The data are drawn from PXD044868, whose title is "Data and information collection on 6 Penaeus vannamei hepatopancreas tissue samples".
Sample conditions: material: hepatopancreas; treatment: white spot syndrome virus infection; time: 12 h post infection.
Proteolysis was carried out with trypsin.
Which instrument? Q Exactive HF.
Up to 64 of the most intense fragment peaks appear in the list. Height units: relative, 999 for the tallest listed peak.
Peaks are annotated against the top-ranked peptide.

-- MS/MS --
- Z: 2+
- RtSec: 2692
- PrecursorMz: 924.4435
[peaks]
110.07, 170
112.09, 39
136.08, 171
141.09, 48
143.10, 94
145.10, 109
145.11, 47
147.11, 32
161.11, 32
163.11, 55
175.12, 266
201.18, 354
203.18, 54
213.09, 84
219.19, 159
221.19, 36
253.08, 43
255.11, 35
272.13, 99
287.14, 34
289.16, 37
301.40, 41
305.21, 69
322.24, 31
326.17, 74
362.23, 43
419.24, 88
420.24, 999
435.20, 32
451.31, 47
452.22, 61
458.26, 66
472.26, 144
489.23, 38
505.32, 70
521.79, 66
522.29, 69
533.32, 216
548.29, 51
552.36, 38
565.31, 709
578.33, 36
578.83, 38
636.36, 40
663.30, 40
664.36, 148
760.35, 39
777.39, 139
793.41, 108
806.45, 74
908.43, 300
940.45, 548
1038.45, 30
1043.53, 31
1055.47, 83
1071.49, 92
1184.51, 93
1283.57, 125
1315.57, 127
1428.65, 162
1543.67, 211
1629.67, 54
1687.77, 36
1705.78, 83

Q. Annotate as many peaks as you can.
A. 175.12 (y(1) +R) | 289.16 (y(2) +N) | 452.22 (y(3) +Y) | 565.31 (y(4) +L) | 777.39 (y(6) +PD) | 940.45 (y(7) +Y) | 1055.47 (y(8) +D) | 1184.51 (y(9) +E) | 1315.57 (y(10) +M) | 1428.65 (y(11) +I) | 420.24 (b(1) +(itraq8)-D) | 533.32 (b(2) +I) | 664.36 (b(3) +M) | 793.41 (b(4) +E) | 908.43 (b(5) +D) | 1071.49 (b(6) +Y) | 1283.57 (b(8) +PD) | 272.13 (y(2)-NH3) | 435.20 (y(3)-NH3) | 548.29 (y(4)-NH3) | 663.30 (y(5)-NH3) | 760.35 (y(6)-NH3) | 1038.45 (y(8)-NH3) | 505.32 (a(2)) | 636.36 (a(3)) | 213.09 (int. PD) | 326.17 (int. PDL) | 489.23 (int. YPDL) | 112.09 (imm(R-NH3)) | 136.08 (imm(Y))

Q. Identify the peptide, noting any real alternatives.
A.
- (itraq8)-DIMEDYPDLYNR - 99%

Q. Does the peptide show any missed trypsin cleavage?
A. It has none.

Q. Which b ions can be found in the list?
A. b1, b2, b3, b4, b5, b6 and b8.

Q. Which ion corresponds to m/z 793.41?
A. The signal at m/z 793.41 is annotated b(4): the first 4 residues (DIME), charge 1+.